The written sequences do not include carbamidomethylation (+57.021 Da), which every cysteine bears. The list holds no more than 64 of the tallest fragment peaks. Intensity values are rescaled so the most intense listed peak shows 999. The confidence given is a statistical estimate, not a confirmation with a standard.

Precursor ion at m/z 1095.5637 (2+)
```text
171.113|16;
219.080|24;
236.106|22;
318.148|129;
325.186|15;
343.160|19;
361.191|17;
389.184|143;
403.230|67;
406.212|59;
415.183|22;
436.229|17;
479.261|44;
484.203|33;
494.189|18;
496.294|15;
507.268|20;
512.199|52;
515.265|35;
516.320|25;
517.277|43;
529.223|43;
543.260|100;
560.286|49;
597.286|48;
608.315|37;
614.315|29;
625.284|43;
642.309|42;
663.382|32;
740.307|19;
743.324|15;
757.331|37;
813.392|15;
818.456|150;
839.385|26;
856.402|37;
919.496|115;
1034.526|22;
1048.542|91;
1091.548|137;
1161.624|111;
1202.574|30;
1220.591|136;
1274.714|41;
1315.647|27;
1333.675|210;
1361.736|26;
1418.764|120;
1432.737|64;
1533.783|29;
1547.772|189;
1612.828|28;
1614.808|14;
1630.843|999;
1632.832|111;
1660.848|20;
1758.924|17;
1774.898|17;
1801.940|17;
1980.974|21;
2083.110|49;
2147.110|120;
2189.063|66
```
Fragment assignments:
* 171.11 = b2
* 219.08 = internal M(+15.99)A
* 318.15 = b3
* 325.19 = b4-CH4SO
* 361.19 = a4
* 389.18 = b4
* 436.23 = y3
* 507.27 = y4
* 543.26 = b5-NH3
* 560.29 = b5
* 608.32 = y5
* 818.46 = y7
* 919.50 = y8
* 1048.54 = y9
* 1161.62 = y10
* 1274.71 = y11
* 1361.74 = y12
* 1418.76 = y13
* 1533.78 = y14
* 1612.83 = y15-H2O
* 1630.84 = y15
* 1801.94 = y16
Top candidate: GLM(+15.99)AK(+43.01)PDGSIIETPITANFR
Match probability: 90%
Modifications: oxidation on M3 and carbamylation on K5; Calculated mass: 2189.1151 Da; Mass error: -1.0 ppm; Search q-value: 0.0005; Order not shown by the fragments: G1-L2, P14-I15, N18-R20

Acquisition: Sample source (organism): Pseudomonas aeruginosa BWHPSA046. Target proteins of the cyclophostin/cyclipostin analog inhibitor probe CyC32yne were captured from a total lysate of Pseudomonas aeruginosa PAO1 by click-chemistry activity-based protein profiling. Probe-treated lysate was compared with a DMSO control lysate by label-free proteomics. Experimental condition: strain: PAO1; material: total cell lysate; extract: streptavidin enrichment of desthiobiotin-clicked proteins. The digest was prepared with trypsin. Run on Q Exactive Plus. Peaks come from MaxQuant's processed lists, in which most multiply charged fragments are given as 1+.